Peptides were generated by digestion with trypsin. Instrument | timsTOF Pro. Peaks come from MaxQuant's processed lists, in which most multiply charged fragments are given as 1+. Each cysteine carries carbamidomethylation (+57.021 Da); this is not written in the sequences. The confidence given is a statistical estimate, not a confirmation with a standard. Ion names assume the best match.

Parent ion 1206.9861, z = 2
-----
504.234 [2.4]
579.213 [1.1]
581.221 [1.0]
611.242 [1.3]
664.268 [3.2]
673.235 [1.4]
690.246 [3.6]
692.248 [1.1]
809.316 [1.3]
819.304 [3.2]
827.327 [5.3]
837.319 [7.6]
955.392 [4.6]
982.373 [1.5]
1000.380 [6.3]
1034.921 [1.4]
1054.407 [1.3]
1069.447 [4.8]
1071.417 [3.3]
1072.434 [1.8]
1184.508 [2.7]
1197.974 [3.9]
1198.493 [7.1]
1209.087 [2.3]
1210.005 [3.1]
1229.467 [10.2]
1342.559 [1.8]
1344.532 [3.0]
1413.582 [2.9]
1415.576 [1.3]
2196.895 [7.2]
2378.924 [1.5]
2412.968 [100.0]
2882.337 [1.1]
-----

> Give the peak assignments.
[(2412.968, "precursor"), (1229.467, "y_9"), (837.319, "b_8"), (2196.895, "y_18"), (1198.493, "precursor-NH3++"), (1000.380, "b_9"), (827.327, "y_6"), (1069.447, "y_8"), (955.392, "y_7"), (1197.974, "precursor-H2O++"), (690.246, "b_7"), (1071.417, "b_10"), (819.304, "b_8-H2O"), (664.268, "y_5"), (1344.532, "b_12"), (1413.582, "y_11"), (1184.508, "b_11"), (504.234, "y_4"), (1342.559, "y_10"), (982.373, "b_9-H2O"), (1034.921, "y_16++"), (673.235, "b_7-NH3"), (809.316, "y_6-H2O"), (1054.407, "b_10-NH3")]

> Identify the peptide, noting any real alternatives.
TDGAGCQFYAICNQYCDVDR
Estimated confidence: 99%
Competing matches: n/a